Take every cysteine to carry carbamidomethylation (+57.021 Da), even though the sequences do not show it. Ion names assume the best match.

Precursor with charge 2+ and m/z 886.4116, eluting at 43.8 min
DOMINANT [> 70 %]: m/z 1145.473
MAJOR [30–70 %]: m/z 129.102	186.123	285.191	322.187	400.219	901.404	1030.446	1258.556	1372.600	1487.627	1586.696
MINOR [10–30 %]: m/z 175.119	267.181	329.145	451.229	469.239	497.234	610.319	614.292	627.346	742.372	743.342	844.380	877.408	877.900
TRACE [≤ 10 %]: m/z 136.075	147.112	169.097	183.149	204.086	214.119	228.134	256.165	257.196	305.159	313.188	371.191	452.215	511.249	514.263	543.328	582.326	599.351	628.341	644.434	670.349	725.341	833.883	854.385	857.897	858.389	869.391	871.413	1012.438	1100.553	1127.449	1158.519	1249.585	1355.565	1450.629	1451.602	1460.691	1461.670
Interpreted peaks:
- y1, 175.119
- y2, 322.187
- y3, 451.229
- y4, 614.292
- y5, 743.342
- y6, 844.380
- y7, 901.404
- y8, 1030.446
- y9, 1145.473
- y10, 1258.556
- y11, 1372.600
- y12, 1487.627
- y13, 1586.696
- y14++, 857.897
- b2, 186.123
- b3, 285.191
- b4, 400.219
- b5, 514.263
- b6, 627.346
- b7, 742.372
- b8, 871.413
- b11, 1158.519
- b13, 1450.629
- y2-NH3, 305.159
- y11-NH3, 1355.565
- b2-NH3, 169.097
- b3-H2O, 267.181
- b5-NH3, 497.234
- b6-NH3, 610.319
- b7-NH3, 725.341
- b8-NH3, 854.385
- a3, 257.196
- a6, 599.351
- p-H2O++, 877.408
- p-NH3++, 877.900
- internal-NL, 228.134
- internal-VDN, 329.145
- Imm-Y, 136.075
Assignment: GKVDNLDEGTEYEFR (confidence 0.99)
Modifications: none; Precursor mass error: +1.5 ppm; Share of listed intensity explained: 81%; Cleavages seen: 14 of 14; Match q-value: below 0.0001; Precursor neutral mass: 1770.809 Da; Order not fixed by the main ion series: none

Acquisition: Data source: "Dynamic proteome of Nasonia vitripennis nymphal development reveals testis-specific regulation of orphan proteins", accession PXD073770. The sample analysed here came from Nasonia vitripennis. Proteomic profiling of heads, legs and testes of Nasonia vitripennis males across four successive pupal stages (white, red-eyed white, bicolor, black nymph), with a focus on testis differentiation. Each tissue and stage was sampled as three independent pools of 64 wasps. The peptides come from proteins digested with trypsin. Recorded on Q Exactive HF.